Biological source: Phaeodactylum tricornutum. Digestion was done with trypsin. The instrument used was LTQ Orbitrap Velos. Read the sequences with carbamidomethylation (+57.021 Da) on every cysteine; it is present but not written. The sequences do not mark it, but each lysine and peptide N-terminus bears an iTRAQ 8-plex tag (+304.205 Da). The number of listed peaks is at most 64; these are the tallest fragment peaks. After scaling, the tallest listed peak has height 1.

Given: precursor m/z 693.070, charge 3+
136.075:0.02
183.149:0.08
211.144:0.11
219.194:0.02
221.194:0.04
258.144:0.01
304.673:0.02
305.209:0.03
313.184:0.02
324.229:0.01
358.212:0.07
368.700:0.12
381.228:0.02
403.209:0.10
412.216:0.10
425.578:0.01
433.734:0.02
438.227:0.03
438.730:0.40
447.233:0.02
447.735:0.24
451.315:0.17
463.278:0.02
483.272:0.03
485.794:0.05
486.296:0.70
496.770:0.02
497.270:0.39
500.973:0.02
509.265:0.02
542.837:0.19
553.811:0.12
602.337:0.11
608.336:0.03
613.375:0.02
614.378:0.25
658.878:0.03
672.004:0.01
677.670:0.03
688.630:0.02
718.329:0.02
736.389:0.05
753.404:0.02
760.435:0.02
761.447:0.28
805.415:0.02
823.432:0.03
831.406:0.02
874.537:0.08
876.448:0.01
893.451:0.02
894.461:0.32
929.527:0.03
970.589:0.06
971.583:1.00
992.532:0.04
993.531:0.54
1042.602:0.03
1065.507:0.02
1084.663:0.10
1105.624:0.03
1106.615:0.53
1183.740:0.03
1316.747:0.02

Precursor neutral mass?
Taking the proton mass 1.00728 off the m/z and then multiplying by 3 gives 2076.188 Da.

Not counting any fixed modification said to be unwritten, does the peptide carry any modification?
Reportable modification: yes; oxidation on M2.

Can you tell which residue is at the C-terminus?
The residue is lysine (K).

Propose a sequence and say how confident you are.
GM[+15.9949]VQSAVLPLFYK - 0.99

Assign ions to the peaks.
451.315 is y1, 614.378 is y2, 761.447 is y3, 381.228 is y3++, 874.537 is y4, 971.583 is y5, 486.296 is y5++, 1084.663 is y6, 542.837 is y6++, 1183.740 is y7, 509.265 is b2, 608.336 is b3, 736.389 is b4, 823.432 is b5, 894.461 is b6, 993.531 is b7, 1106.615 is b8, 1316.747 is b10, 805.415 is b5-H2O, 876.448 is b6-H2O, 929.527 is b7-CH4SO, 183.149 is int. LP-CO, 211.144 is int. LP, 258.144 is int. SAV, 324.229 is int. LPL, 358.212 is int. PLF, 136.075 is imm(Y), 305.209 is tag ion

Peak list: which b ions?
b2, b3, b4, b5, b6, b7, b8 and b10.

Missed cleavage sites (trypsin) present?
The peptide contains none.

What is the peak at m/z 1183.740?
At m/z 1183.740 the ion is y7, which denotes the last 7 residues (VLPLFYK), charge 1+.